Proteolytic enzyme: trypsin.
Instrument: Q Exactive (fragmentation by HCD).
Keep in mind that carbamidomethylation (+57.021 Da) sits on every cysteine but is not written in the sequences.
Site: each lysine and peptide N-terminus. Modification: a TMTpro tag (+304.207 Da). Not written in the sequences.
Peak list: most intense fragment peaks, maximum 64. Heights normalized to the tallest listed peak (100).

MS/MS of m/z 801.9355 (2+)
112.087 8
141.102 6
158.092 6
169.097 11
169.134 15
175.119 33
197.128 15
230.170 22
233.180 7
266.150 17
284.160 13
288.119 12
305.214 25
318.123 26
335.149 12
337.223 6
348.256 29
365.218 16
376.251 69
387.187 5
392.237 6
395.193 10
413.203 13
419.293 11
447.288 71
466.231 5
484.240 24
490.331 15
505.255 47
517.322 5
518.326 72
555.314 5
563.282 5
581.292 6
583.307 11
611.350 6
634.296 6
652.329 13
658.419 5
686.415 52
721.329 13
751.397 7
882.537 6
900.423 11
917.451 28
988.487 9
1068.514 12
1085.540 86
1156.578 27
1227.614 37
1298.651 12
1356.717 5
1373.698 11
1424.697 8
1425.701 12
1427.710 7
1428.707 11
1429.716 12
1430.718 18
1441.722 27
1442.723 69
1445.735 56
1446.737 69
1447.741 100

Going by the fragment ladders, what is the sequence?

Precursor record: m/z 801.9355 | charge 2+ | neutral mass 1601.856 Da.

y series, reading in from the C-terminus, initial value water plus a proton (19.018):
y1 175.119: +156.101 = R
y2 335.149: +160.030 = C(+57.02)
y4 505.255: +170.106 = a gap consistent with A + V, or G + L/I
y5 634.296: +129.041 = E
y6 721.329: +87.033 = S
y8 917.451: +196.122 = a gap consistent with P + V
y9 988.487: +71.036 = A
y10 1085.540: +97.053 = P
y11 1156.578: +71.038 = A
y12 1227.614: +71.036 = A
Intact peptide (MH+) less the final y ion: 375.25 = A with the terminal +304.21

In the b series, reading runs from the N-terminus and begins at a proton (1.007):
b1 376.251: +375.244 = A with the terminal +304.21
b2 447.288: +71.037 = A
b3 518.326: +71.038 = A
b5 686.415: +168.089 = a gap consistent with A + P
b7 882.537: +196.122 = a gap consistent with P + V

What the steps support is AAAPA[gap 196.122]SE[gap 170.106]CR; they leave the rest open.

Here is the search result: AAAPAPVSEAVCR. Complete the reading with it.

196.122: PV, 196.121 by calculation
170.106: AV, 170.106 by calculation
Calculated mass 1601.852 Da; observed 1601.856 Da.

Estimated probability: 99%
Peak identities:
* 112.087 = imm(R-17)
* 141.102 = AP-28 internal
* 158.092 = y(1)-17
* 169.097 = AP internal
* 169.134 = PV-28 internal
* 175.119 = y(1)
* 197.128 = PV internal
* 266.150 = PAP internal
* 284.160 = PVS internal
* 288.119 = SEA internal
* 305.214 = cleaved tag
* 318.123 = y(2)-17
* 335.149 = y(2)
* 348.256 = a(1)
* 365.218 = PAPV internal
* 376.251 = b(1)
* 387.187 = VSEA internal
* 413.203 = PVSE internal
* 419.293 = a(2)
* 447.288 = b(2)
* 484.240 = PVSEA internal
* 490.331 = a(3)
* 505.255 = y(4)
* 518.326 = b(3)
* 581.292 = PAPVSE internal
* 583.307 = PVSEAV internal
* 634.296 = y(5)
* 658.419 = a(5)
* 686.415 = b(5)
* 721.329 = y(6)
* 882.537 = b(7)
* 900.423 = y(8)-17
* 917.451 = y(8)
* 988.487 = y(9)
* 1068.514 = y(10)-17
* 1085.540 = y(10)
* 1156.578 = y(11)
* 1227.614 = y(12)